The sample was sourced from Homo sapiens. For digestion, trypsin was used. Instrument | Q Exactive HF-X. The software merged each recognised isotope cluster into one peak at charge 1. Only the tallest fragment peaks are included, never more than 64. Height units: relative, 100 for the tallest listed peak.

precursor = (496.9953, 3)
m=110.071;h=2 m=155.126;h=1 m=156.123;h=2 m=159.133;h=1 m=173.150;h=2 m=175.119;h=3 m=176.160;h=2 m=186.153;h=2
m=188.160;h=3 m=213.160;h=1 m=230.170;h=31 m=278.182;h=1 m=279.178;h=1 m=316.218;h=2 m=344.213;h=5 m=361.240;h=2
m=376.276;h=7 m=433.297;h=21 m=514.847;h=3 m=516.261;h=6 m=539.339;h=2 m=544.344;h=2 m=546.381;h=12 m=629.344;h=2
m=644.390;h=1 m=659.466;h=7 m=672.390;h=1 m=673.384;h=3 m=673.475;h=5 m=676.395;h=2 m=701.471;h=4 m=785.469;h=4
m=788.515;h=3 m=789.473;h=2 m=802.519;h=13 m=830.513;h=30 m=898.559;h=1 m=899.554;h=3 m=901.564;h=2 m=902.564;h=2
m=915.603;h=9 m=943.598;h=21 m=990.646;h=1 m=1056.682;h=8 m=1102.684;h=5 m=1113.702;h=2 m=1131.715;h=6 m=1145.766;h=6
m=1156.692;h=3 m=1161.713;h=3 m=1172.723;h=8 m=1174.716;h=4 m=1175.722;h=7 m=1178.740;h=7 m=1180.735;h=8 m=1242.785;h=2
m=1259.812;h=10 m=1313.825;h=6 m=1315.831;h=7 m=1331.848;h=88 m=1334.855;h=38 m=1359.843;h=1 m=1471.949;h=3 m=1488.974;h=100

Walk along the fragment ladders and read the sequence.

At charge 3+, a precursor m/z of 496.9953 gives a neutral mass of 1487.964 Da.

y-ion ladder, read starting at the C-terminus, from H2O plus a proton (19.018):
y1 376.276: +357.258 = K(+229.16)
y2 433.297: +57.021 = G
y3 546.381: +113.084 = L/I
y4 659.466: +113.085 = L/I
y5 788.515: +129.049 = E
y6 1145.766: +357.251 = K(+229.16)
Interval from the last y ion to the full peptide (MH+): 343.21 = N with the terminal +229.16

b series, read from the N-terminus, beginning at a proton (1.007):
b1 344.213: +343.206 = N with the terminal +229.16
b2 701.471: +357.258 = K(+229.16)
b3 830.513: +129.042 = E
b4 943.598: +113.085 = L/I
b5 1056.682: +113.084 = L/I
b6 1113.702: +57.020 = G
Interval from the last b ion to the full peptide (MH+ less H2O): 357.26 = K(+229.16)

The peptide that matches is [TMT6plex]-NK[TMT6plex]ELIGK[TMT6plex], with a calculated mass of 1487.964 Da. These steps cannot tell L from I.

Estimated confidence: very high
Interpreted peaks:
| m/z | ion |
|---|---|
| 230.170 | whole tag |
| 316.218 | a_1 |
| 344.213 | b_1 |
| 376.276 | y_1 |
| 433.297 | y_2 |
| 546.381 | y_3 |
| 659.466 | y_4 |
| 673.475 | a_2 |
| 701.471 | b_2 |
| 788.515 | y_5 |
| 802.519 | a_3 |
| 830.513 | b_3 |
| 915.603 | a_4 |
| 943.598 | b_4 |
| 1056.682 | b_5 |
| 1113.702 | b_6 |
| 1145.766 | y_6 |
| 1488.974 | precursor |